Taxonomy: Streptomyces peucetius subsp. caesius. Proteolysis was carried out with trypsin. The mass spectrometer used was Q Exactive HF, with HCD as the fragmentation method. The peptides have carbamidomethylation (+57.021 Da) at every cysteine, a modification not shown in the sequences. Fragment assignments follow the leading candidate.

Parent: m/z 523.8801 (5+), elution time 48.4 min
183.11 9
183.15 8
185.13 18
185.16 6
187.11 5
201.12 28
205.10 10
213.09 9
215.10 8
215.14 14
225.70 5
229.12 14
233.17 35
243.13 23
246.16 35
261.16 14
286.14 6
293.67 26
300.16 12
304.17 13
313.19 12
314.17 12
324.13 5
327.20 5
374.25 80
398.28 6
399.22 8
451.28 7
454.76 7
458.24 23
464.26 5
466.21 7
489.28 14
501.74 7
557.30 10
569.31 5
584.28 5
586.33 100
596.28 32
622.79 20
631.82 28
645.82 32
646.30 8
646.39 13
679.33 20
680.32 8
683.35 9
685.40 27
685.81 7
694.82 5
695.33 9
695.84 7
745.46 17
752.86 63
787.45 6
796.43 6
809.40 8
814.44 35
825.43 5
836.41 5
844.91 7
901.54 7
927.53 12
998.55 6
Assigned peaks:
185.13: internal LA
187.11: internal VD-28
201.12: internal DL-28
213.09: internal PD
215.10: internal VD
215.14: internal IE-28
229.12: internal DL
233.17: a2
243.13: internal IE
261.16: b2
293.67: y5^2
300.16: internal LAD
314.17: internal VVD
324.13: internal ADH
374.25: y3
399.22: internal VDLA
464.26: y8^2
489.28: y4
569.31: y5-17
584.28: b5
586.33: y5
596.28: b12^2
645.82: b13^2
683.35: b6
685.40: y6
752.86: b15^2
796.43: y7-18
809.40: b16^2
814.44: y7
825.43: b8
844.91: b17^2
927.53: y8
998.55: y9
Rank 1: FLADHVAAHGDGVVDLAIEVPDARK
Probability correct: 99%
Modified residues: none | Molecular formula: C116H183N33O36 | Calculated monoisotopic mass: 2614.3503 Da | Precursor mass error: +5.3 ppm | Cleavages seen: 14 of 24 | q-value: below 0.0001 | Neutral mass: 2614.364 Da | Residues whose order the peaks leave open: F1-L2, A3-H5, H9-G12, V14-D15, A23-K25